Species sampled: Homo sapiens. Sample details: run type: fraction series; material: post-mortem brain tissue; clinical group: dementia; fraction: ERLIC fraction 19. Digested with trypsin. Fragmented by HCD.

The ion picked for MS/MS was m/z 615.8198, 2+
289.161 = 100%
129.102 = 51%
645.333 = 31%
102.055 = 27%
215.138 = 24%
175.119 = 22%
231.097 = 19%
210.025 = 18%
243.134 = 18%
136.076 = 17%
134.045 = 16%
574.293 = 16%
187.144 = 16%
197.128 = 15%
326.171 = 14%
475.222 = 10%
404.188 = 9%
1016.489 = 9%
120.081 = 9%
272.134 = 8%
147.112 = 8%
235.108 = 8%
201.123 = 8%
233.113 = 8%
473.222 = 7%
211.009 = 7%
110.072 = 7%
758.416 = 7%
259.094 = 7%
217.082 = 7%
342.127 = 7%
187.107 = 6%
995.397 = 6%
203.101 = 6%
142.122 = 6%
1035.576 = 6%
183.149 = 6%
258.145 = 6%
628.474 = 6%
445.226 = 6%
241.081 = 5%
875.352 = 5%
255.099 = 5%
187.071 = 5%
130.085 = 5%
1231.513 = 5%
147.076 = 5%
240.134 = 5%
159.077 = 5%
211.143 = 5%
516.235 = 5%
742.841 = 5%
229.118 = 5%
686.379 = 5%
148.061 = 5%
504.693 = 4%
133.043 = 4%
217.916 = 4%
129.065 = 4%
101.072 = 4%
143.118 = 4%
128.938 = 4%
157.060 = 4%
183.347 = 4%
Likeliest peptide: LTEELAVAN[Deamidated]NR
Certainty: almost certain
Modified residues: deamidation on N9; Chemical formula: C51H87N15O20; Theoretical neutral mass: 1229.6252 Da; Error: -0.1 ppm; Share of listed intensity explained: 56%; Source protein: Protein RUFY3 (RUFY3, Q7L099); Organism: Homo sapiens
Identified fragments:
102.055  Imm-E
159.077  int AN[Deamidated]-CO
175.119  y1
187.071  int AN[Deamidated]
187.144  a2
197.128  b2-H2O
203.101  int TE-CO
215.138  b2
231.097  int TE
241.081  int EE-H2O
243.134  int EL
259.094  int EE
272.134  y2-NH3
289.161  y2
326.171  b3-H2O
404.188  y3
445.226  a4
473.222  b4
475.222  y4
574.293  y5
645.333  y6
758.416  y7
1016.489  y9